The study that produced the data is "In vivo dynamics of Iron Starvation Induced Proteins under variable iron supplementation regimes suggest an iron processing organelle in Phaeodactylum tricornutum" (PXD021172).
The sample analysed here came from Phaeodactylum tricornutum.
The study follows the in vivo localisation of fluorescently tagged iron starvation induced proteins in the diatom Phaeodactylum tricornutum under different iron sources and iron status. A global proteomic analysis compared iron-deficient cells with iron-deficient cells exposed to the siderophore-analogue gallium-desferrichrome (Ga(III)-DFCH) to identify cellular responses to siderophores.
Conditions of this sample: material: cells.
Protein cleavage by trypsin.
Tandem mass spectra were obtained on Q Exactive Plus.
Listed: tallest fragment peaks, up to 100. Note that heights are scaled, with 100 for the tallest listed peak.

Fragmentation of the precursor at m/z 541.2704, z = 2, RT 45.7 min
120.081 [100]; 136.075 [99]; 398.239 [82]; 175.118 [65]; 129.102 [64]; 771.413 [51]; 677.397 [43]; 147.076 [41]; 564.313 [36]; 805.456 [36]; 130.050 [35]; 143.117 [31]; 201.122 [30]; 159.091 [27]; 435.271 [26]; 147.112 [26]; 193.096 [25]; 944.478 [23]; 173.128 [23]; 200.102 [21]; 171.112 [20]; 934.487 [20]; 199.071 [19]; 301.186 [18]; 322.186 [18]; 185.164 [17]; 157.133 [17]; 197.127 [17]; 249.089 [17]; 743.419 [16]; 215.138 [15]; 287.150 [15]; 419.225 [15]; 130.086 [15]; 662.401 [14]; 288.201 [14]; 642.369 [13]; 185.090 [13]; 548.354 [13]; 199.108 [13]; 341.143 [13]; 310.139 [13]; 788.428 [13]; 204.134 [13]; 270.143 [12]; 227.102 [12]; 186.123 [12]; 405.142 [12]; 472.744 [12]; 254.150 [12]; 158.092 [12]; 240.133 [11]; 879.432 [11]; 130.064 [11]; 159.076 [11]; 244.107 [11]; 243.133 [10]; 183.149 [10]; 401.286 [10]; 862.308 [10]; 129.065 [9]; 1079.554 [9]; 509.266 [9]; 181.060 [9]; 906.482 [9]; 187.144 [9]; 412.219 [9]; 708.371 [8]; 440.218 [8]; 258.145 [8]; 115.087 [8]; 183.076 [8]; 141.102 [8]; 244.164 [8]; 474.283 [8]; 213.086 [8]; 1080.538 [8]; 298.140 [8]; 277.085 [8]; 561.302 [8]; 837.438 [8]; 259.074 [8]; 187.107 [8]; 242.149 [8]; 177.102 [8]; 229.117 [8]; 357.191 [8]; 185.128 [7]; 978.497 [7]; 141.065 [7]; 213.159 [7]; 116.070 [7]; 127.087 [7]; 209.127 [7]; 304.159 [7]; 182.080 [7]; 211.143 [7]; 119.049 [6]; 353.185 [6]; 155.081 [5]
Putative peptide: M[Oxidation]EQLELFR, probability 0.99
Calculated monoisotopic mass: 1080.5274 Da
Mass error: -1.0 ppm
Share of listed intensity explained: 24%
Bonds covered: 6 of 7
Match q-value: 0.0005
Source protein: Cell division cycle protein 48 (hCdc48, B5Y3R0)
Peaks accounted for: y(1) = 175.12, y(2) = 322.19, y(3) = 435.27, y(4) = 564.31, y(5) = 677.40, y(6) = 805.46, b(2) = 277.09, b(3) = 405.14, y(1)-NH3 = 158.09, y(6)-NH3 = 788.43, b(2)-CH4SO = 213.09, b(2)-H2O = 259.07, b(3)-CH4SO = 341.14, a(2) = 249.09, F immonium = 120.08
Another precursor seems to contribute: SKDGDDEDVNFLLR/3 at m/z 541.59, with y(2) = 288.20, y(3) = 401.29, y(4) = 548.35, y(5) = 662.40, b(8) = 862.31